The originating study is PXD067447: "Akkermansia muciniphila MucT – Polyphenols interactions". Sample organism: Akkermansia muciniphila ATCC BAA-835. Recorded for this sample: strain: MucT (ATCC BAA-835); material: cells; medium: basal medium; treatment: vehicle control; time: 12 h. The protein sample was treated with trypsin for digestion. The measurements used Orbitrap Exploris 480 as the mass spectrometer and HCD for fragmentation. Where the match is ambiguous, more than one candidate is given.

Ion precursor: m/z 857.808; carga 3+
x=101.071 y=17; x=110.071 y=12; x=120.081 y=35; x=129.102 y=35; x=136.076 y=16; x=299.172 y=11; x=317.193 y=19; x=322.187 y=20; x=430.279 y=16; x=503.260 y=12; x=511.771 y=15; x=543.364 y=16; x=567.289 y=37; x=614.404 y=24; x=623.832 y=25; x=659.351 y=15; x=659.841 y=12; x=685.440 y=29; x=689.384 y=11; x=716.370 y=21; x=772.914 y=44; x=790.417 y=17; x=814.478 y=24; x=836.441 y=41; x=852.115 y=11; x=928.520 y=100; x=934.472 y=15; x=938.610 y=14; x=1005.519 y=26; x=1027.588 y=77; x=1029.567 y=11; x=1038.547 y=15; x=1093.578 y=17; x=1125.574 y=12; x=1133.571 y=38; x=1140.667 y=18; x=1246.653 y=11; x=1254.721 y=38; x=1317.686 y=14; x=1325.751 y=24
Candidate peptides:
  IARGTSGFSGAQLANLVNEAALLAAR [very high, 99%]
Mods: none | Chemical formula: C111H187N35O35 | Calculated monoisotopic mass: 2570.3929 Da | Intensity explained: 75% | Cleavages seen: 15 of 25 | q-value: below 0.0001 | Order taken from the database: I1-F8, S9-G10, A24-R26
Labelled peaks: imm Q at 101.071; imm F at 120.081; int(LAN) at 299.172; y3+ at 317.193; y4+ at 430.279; b11++ at 503.260; y5+ at 543.364; b12++ at 567.289; y6+ at 614.404; b13++ at 623.832; b14++ at 659.351; y7+ at 685.440; b15++ at 716.370; b16++ at 772.914; b8+ at 790.417; y8+ at 814.478; y9+ at 928.520; b10+ at 934.472; b11+ at 1005.519; y10+ at 1027.588; b12+ at 1133.571; y11+ at 1140.667; b13+ at 1246.653; y12+ at 1254.721; b14+ at 1317.686; y13+ at 1325.751